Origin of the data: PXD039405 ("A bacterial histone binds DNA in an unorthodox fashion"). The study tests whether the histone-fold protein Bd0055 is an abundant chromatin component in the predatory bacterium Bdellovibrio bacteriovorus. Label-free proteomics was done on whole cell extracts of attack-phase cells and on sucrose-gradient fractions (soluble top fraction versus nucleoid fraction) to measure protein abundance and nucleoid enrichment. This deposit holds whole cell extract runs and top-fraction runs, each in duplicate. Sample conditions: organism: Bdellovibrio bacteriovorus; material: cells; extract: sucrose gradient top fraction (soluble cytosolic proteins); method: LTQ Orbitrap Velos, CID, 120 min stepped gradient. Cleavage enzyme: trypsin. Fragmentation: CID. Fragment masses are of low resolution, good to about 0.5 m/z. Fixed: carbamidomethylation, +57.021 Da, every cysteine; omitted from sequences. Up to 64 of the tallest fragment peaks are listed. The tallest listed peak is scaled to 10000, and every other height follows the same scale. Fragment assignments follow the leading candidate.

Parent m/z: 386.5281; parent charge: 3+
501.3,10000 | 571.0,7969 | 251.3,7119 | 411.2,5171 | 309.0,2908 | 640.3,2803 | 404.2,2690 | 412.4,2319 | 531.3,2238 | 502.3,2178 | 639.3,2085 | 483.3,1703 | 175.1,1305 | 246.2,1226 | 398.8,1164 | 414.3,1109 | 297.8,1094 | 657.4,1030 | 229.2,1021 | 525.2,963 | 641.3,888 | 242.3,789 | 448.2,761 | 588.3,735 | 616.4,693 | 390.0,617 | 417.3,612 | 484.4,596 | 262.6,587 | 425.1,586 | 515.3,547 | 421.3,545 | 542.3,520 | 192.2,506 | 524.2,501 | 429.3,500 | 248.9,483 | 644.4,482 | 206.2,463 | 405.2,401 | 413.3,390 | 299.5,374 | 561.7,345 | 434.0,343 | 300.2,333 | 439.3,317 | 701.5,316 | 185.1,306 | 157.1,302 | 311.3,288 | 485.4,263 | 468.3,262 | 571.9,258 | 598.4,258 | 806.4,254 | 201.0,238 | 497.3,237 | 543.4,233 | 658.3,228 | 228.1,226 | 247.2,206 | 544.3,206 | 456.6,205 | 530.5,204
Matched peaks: 501.3 is y5, 251.3 is y5^2+, 411.2 is b3-H2O, 309.0 is y6^2+, 640.3 is b5-NH3, 404.2 is y4, 502.3 is y5 isotope, 639.3 is b5-H2O, 483.3 is b9-H2O^2+ or y5-H2O, 175.1 is y1, 246.2 is y2, 657.4 is b5, 229.2 is y2-NH3, 525.2 is b4-NH3, 641.3 is b5-NH3 isotope, 616.4 is y6, 515.3 is y9^2+, 421.3 is b7^2+, 542.3 is b4, 429.3 is b3, 405.2 is y4 isotope, 157.1 is y1-H2O, 543.4 is b4 isotope, 658.3 is b5 isotope
Peptide call: QYHIDPSAAR (99%)
Mass error: -0.0 ppm
Cleavages seen: 8 of 9
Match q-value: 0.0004
Measured neutral mass: 1156.562 Da
Stretches of unproven order: Y2-H3